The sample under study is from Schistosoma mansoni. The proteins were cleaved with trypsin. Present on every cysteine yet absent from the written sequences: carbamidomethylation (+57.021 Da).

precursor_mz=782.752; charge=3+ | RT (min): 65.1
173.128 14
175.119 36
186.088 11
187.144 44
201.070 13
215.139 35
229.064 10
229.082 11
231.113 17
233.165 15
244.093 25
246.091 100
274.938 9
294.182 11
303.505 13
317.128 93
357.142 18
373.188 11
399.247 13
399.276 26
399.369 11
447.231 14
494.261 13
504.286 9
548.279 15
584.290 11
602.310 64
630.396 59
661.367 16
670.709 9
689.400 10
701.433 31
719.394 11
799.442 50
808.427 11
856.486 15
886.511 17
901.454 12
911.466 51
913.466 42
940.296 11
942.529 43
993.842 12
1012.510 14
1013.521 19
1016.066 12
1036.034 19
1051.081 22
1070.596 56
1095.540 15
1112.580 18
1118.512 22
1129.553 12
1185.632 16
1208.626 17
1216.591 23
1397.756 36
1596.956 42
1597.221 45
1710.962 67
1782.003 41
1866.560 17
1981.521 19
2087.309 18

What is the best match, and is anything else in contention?
MNAFTALLSGRNPSNAAGLITAR
Chance of being right: 0.99

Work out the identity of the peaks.
y(1) = 175.119, y(6) = 630.396, y(7) = 701.433, y(9) = 886.511, y(11) = 1070.596, y(14) = 1397.756, y(16)++ = 799.442, y(17) = 1710.962, y(18) = 1782.003, y(21)++ = 1051.081, b(2) = 246.091, b(3) = 317.128, b(2)-NH3 = 229.064